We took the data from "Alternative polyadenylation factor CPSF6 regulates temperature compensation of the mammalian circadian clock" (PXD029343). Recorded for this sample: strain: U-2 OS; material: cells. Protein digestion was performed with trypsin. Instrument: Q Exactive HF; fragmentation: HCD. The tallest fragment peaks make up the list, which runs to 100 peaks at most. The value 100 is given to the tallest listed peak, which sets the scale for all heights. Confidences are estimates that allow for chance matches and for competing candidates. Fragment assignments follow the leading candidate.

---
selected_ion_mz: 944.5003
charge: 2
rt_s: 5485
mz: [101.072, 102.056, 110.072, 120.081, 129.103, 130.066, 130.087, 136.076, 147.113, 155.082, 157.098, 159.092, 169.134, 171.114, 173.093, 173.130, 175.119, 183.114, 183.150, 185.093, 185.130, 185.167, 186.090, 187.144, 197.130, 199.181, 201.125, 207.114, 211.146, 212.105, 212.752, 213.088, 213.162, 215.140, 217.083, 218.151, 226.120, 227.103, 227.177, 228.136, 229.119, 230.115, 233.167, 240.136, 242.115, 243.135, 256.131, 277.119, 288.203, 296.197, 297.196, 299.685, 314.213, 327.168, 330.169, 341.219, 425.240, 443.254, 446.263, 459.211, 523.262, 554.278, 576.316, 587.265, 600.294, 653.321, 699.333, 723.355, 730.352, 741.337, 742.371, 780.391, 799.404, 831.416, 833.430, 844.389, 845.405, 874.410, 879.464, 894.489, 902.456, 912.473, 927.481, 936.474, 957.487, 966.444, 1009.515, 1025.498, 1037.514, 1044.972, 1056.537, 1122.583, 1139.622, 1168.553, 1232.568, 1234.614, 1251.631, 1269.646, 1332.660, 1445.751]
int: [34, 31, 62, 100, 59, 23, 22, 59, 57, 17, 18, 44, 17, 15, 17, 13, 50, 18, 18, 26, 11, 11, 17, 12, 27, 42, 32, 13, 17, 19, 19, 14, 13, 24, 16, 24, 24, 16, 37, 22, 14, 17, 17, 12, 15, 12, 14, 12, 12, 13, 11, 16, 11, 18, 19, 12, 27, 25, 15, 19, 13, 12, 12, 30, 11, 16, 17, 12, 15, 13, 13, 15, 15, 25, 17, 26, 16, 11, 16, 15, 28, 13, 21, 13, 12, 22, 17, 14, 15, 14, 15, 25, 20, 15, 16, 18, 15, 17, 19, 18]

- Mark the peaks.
  - 147.113: y1 +K
- 218.151: y2 +A
- 446.263: y4 +DL
- 730.352: y6 +HM[Oxidation]
- 844.389: y7 +N
- 1056.537: y9 +LV
- 1332.660: y11 +EF
- 1445.751: y12 +I
- 831.416: y14++ +SE
- 227.177: b2 +LL
- 314.213: b3 +S
- 443.254: b4 +E
- 129.103: y1-H2O
- 130.087: y1-NH3
- 201.125: y2-NH3
- 1139.622: y10-CH4SO
- 296.197: b3-H2O
- 425.240: b4-H2O
- 199.181: a2
- 330.169: int. LSE
- 459.211: int. SEIE
- 102.056: E immonium
- 110.072: H immonium
- 120.081: F immonium

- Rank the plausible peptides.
  LLSEIEFLVNHM[Oxidation]DLAK
Confidence: 98%
Alternatives: n/a

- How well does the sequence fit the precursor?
  Calculated m/z: 944.4979; error: +2.6 ppm.